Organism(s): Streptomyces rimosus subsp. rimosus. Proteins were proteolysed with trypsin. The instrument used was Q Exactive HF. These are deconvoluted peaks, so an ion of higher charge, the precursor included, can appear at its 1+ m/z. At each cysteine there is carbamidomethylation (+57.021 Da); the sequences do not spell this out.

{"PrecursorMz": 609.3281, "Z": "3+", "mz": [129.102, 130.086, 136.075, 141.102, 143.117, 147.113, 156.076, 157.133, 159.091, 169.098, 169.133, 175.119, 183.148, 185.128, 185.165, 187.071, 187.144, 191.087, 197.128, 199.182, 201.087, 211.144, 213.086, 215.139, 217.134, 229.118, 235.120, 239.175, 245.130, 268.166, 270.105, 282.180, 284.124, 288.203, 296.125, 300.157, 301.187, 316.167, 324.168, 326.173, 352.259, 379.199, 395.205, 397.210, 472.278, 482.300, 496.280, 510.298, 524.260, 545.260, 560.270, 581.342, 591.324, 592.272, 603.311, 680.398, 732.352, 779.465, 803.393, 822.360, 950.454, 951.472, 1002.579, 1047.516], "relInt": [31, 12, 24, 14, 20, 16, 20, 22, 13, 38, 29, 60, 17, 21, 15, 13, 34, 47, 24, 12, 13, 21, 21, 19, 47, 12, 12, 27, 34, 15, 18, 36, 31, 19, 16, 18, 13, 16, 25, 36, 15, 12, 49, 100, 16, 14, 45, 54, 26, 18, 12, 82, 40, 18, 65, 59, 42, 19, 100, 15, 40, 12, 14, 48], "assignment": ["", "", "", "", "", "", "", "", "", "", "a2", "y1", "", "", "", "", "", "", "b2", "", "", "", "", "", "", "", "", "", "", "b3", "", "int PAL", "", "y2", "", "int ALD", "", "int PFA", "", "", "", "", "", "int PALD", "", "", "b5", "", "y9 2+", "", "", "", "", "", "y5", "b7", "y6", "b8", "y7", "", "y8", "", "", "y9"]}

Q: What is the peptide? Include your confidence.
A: VPALDLAVPFAEGEEIR
Match probability: 99%